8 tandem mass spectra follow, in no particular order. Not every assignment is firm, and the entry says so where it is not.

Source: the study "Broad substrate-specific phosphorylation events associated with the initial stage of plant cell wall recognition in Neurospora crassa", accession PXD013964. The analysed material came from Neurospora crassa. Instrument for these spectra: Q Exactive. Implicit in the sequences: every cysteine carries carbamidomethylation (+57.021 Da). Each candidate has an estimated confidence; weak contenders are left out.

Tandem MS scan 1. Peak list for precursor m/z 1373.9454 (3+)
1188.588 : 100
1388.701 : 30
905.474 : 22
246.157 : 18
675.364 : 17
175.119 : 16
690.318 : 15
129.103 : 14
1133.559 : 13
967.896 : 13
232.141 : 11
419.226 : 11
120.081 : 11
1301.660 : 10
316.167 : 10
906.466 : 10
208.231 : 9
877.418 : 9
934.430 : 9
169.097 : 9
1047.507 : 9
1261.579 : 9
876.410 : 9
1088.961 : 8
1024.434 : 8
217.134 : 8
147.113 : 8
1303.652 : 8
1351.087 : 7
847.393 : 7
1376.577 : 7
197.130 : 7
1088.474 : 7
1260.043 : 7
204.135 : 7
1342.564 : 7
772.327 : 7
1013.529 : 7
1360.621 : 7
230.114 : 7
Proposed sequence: unassigned

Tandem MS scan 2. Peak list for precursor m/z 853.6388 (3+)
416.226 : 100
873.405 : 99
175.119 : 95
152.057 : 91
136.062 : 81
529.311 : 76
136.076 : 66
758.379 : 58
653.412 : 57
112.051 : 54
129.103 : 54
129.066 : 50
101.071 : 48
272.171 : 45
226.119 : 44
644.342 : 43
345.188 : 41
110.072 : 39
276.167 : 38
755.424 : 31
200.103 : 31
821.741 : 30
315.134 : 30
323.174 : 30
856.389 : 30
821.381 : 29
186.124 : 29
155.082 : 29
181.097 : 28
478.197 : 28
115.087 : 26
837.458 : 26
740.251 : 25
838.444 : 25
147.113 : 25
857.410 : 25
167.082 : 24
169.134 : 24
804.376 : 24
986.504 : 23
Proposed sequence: GAADYCPS(ph)DNDNDIDNDLAS(ph)TR
Chance of being right: 0.95
Annotation: a2 at 101.071 | b2 at 129.066 | immonium Y at 136.076 | y1 at 175.119 | b3 at 200.103 | y2 at 276.167 | b4 at 315.134 | y3-H3PO4 at 345.188 | y4-H3PO4 at 416.226 | b5 at 478.197 | y5-H3PO4 at 529.311 | y6-H3PO4 at 644.342 | y7-H3PO4 at 758.379 | y8-H3PO4 at 873.405 | y9-H3PO4 at 986.504

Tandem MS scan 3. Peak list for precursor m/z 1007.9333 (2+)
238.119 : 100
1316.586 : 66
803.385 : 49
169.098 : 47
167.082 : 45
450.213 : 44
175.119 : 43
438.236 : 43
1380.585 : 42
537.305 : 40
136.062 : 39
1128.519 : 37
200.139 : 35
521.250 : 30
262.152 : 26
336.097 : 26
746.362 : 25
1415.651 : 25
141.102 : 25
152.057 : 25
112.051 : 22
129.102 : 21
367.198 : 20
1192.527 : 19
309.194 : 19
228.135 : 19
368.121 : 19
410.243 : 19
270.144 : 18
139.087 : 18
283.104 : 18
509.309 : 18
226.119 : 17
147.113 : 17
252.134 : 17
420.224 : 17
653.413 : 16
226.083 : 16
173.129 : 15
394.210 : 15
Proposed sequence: SIS(ph)PAVGMGGQM(ox)GPQAGMSR
Chance of being right: 0.70
Lower-ranked matches: S(ph)ISPAVGMGGQM(ox)GPQAGMSR (0.30)
Too few site-determining ions to place the modification firmly.
Annotation for the first candidate: a2 at 173.129 | y1 at 175.119 | int(AVG) at 228.135 | y2 at 262.152 | b3-H3PO4 at 270.144 | int(S(ph)PA) at 336.097 | b4-H3PO4 at 367.198 | b3 at 368.121 | b5-H3PO4 at 438.236 | y4 at 450.213 | y5 at 521.250 | b6-H3PO4 at 537.305 | y7 at 746.362 | y8 at 803.385 | y12-CH4SO at 1128.519 | y12 at 1192.527 | y14-CH4SO at 1316.586 | y14 at 1380.585 | y15-CH4SO at 1415.651

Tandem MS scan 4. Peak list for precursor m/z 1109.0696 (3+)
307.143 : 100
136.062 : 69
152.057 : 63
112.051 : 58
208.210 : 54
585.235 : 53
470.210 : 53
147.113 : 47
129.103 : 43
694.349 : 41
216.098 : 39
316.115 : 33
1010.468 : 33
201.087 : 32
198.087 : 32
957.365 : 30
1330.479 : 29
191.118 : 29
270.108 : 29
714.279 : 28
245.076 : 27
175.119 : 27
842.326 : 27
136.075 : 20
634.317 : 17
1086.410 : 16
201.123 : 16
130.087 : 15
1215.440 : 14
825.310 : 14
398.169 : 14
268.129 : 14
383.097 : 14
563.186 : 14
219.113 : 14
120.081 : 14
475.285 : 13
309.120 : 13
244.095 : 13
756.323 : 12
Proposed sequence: unidentified

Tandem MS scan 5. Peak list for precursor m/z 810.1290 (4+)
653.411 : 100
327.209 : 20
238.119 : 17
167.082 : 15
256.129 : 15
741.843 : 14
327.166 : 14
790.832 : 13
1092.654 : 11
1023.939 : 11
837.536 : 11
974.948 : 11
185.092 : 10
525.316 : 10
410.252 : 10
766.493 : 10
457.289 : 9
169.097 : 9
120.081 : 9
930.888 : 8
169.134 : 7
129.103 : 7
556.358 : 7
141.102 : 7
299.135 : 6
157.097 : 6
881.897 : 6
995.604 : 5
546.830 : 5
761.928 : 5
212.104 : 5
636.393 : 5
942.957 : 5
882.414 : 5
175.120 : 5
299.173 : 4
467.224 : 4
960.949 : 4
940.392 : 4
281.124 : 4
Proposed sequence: unidentified

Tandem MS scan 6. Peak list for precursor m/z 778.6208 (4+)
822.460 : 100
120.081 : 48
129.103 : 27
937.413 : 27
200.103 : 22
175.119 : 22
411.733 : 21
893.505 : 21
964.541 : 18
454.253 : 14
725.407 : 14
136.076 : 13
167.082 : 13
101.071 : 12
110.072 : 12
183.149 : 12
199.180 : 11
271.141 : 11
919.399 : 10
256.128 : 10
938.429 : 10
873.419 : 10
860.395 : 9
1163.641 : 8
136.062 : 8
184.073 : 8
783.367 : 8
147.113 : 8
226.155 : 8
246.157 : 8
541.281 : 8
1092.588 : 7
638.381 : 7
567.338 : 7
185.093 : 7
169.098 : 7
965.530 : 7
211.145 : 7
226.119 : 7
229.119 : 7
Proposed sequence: unidentified

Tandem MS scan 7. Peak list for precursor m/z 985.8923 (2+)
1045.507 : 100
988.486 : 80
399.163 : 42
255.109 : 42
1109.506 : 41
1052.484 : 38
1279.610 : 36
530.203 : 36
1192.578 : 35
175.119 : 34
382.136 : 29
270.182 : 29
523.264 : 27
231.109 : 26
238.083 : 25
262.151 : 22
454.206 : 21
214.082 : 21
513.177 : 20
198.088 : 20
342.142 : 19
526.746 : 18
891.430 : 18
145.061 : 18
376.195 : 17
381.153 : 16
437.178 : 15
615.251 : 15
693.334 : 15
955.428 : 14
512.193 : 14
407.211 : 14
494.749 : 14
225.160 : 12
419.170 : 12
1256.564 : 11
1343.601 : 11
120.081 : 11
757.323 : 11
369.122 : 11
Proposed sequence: SGS(ph)QGMSFGPPTSM(ox)FNSR
Chance of being right: 0.75
Lower-ranked matches: S(ph)GSQGMSFGPPTSM(ox)FNSR (0.20)
Too few site-determining ions to place the modification firmly.
Annotation for the first candidate: immonium F at 120.081 | b2 at 145.061 | y1 at 175.119 | b3-H3PO4 at 214.082 | y2 at 262.151 | b4-H3PO4 at 342.142 | y3 at 376.195 | b5-H3PO4 at 399.163 | y9-CH4SO 2+ at 494.749 | y4 at 523.264 | y9 2+ at 526.746 | b6-H3PO4 at 530.203 | y6-CH4SO at 693.334 | y8-CH4SO at 891.430 | y8 at 955.428 | y9-CH4SO at 988.486 | y10-CH4SO at 1045.507 | y9 at 1052.484 | y10 at 1109.506 | y11-CH4SO at 1192.578 | y11 at 1256.564 | y12-CH4SO at 1279.610 | y12 at 1343.601

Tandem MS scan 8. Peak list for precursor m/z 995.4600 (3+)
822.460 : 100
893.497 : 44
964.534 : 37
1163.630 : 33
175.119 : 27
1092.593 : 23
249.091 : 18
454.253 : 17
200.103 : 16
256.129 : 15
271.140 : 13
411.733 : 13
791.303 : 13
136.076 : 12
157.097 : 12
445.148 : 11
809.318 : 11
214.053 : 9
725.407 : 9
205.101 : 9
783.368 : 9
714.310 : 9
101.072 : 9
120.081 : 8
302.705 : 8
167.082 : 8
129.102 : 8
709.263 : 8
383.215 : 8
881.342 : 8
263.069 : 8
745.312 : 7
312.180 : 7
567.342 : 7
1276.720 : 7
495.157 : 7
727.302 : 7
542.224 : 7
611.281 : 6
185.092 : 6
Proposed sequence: none found